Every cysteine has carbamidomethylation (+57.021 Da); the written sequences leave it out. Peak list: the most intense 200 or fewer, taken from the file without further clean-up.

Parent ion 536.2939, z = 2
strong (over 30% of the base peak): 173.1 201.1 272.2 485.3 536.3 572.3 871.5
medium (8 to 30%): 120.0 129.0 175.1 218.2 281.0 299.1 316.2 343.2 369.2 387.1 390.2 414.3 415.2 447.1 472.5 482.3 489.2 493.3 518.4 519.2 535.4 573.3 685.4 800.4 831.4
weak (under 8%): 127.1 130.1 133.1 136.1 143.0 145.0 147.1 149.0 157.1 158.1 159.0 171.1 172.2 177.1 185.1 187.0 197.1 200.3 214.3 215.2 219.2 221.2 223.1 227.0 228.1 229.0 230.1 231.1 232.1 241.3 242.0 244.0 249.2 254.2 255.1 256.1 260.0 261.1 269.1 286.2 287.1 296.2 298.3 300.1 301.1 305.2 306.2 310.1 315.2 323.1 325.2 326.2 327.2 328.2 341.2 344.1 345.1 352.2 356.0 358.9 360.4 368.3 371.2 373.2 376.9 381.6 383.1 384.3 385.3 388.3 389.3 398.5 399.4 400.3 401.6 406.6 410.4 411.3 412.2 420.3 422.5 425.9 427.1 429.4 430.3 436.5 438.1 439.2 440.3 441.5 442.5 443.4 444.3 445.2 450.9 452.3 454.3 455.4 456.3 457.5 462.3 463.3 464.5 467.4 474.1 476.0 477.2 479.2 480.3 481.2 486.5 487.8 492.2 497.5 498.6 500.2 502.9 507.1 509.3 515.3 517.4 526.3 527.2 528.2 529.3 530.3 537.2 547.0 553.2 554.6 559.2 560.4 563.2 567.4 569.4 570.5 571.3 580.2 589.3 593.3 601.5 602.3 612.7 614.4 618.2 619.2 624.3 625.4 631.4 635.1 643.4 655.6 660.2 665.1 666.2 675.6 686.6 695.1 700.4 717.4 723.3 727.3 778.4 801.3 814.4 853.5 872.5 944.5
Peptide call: SLADLSAAAPR [0.99]
Elemental formula: C45H78N14O16
Calculated mass: 1070.5720 Da
Error: +1.1 ppm
Bonds covered: 9 of 10
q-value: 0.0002
Protein match: ABC transporter permease subunit (N4G62_03045, A0ABU5LMR3)
Neutral mass: 1070.573 Da
Residues the ladder does not order: A9-P10
Fragment matches:
- 173.1: a_2
- 175.1: y_1
- 201.1: b_2
- 272.2: y_2 or b_3
- 343.2: y_3
- 369.2: b_4-H2O
- 387.1: b_4
- 414.3: y_4
- 482.3: b_5-H2O
- 485.3: y_5
- 486.5: y_5 isotope
- 493.3: y_10++
- 569.4: b_6-H2O
- 572.3: y_6
- 573.3: y_6 isotope
- 685.4: y_7
- 686.6: y_7 isotope
- 800.4: y_8
- 801.3: y_8 isotope
- 871.5: y_9
- 872.5: y_9 isotope

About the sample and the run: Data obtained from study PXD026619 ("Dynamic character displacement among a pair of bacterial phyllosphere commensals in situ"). Species listed for the study: Rhizobium sp. Leaf68 and Sphingomonas sp. Leaf257. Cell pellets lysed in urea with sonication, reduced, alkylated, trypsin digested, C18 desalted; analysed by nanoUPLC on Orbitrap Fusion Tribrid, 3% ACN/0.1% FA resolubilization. Digestion was done with trypsin. Tandem mass spectra were obtained on Orbitrap Fusion by means of HCD fragmentation. Low-resolution MS/MS; allow 0.5 m/z on fragment masses.